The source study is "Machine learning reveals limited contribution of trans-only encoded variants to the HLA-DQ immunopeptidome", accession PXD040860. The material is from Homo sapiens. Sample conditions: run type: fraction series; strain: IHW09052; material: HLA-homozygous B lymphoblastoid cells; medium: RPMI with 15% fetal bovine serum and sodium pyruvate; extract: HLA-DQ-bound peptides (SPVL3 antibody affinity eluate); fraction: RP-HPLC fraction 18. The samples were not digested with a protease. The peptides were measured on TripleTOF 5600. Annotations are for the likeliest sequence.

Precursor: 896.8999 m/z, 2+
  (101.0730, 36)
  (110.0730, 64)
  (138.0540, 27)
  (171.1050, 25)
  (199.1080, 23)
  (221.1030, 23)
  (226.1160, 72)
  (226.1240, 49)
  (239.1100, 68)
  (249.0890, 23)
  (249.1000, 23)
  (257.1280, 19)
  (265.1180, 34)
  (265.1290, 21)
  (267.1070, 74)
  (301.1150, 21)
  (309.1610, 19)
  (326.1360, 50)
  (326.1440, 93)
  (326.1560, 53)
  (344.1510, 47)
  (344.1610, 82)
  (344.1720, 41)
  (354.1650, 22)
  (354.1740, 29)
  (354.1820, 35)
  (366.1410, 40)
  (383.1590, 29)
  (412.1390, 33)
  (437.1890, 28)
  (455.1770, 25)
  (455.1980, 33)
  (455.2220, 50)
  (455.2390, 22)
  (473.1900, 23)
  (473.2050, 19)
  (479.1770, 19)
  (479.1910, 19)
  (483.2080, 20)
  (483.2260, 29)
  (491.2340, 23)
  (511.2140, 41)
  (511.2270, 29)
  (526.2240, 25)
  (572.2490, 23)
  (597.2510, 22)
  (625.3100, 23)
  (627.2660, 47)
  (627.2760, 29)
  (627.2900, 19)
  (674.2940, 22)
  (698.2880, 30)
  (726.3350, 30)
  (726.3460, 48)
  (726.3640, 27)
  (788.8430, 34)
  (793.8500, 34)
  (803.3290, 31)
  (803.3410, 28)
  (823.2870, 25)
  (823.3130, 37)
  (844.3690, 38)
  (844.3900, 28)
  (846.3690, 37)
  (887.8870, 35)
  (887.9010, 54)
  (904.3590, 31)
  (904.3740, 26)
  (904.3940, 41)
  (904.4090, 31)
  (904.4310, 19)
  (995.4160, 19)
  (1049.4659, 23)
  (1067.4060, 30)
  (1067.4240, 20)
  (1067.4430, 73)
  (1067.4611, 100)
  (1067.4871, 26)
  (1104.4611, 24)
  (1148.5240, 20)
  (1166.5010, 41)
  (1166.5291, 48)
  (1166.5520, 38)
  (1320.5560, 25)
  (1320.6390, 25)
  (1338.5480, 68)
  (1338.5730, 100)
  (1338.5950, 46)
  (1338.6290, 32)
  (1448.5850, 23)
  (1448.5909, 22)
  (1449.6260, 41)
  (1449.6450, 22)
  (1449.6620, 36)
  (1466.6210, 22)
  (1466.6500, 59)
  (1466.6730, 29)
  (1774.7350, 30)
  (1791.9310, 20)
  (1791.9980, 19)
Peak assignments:
344.1610,y3
473.2050,y4
572.2490,y5
803.3410,y7
904.3740,y8
1067.4430,y9
1166.5010,y10
1338.5730,y12
1466.6210,y13
846.3690,y15(2+)
199.1080,b2
455.2220,b4
627.2760,b6
726.3460,b7
1320.5560,b12
1449.6260,b13
793.8500,b14(2+)
844.3690,b15(2+)
326.1440,y3-H2O
455.1980,y4-H2O
1049.4659,y9-H2O
1148.5240,y10-H2O
1448.5909,y13-H2O
788.8430,y14-H2O(2+)
309.1610,b3-H2O
887.8870,precursor-H2O(2+)
301.1150,internal QGD
354.1740,internal PQQ
526.2240,internal PQQGD
101.0730,Imm-Q
110.0730,Imm-H
Sequence: TPQQGDVYTCQVEHTS
Probability correct: 99%
Also possible: none close
Molecular formula: C74H113N21O29S
Calculated mass: 1791.7734 Da
Matched intensity: 34%
Backbone bonds with an ion: 13 of 15
Protein: HLA class II histocompatibility antigen, DP beta 1 chain (HLA-DPB1, P04440)
Protein positions: 191-206
Organism: Homo sapiens
Stretches of unproven order: G5-D6, C10-Q11